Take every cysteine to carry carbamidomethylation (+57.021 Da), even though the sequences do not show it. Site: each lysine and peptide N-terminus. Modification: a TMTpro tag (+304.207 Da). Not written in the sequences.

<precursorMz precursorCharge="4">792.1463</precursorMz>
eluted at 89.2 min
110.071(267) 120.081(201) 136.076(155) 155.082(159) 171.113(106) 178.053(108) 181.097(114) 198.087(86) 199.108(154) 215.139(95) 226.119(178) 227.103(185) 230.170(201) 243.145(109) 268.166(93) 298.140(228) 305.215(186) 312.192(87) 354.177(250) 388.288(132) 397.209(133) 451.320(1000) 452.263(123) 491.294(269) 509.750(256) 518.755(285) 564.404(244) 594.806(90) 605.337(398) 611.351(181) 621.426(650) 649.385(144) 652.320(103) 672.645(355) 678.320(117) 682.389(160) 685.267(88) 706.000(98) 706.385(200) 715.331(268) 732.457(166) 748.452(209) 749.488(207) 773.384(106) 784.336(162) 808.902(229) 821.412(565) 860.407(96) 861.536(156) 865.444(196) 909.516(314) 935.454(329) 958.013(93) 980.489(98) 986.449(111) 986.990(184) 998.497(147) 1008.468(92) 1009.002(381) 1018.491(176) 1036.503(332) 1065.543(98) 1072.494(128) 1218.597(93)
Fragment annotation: y1 = 451.320, y2 = 564.404, y3 = 621.426, y4 = 749.488, y5 = 909.516, y8(2+) = 652.320, y10(2+) = 773.384, y11(2+) = 808.902, y12(2+) = 865.444, y14(2+) = 980.489, y15(2+) = 1009.002, y16(2+) = 1065.543, b1 = 491.294, b2 = 605.337, b3 = 706.385, b4 = 821.412, b5 = 935.454, b6 = 1036.503, y4-17 = 732.457, b6-18 = 1018.491, int LG = 171.113, int TL = 215.139, intact tag = 305.215
Best hit: WNTDNTLGTEIAIEDQICQGLK plus a calcium ion in place of two protons (+37.947 Da), site not determined
Match confidence: 90%
Lower-ranked matches: n/a
Protein match: Non-selective voltage-gated ion channel VDAC2 (Vdac2, Q60930)

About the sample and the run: The study's record names Acyrthosiphon pisum and Mus musculus. The digestion used trypsin. Peptides were fragmented with HCD.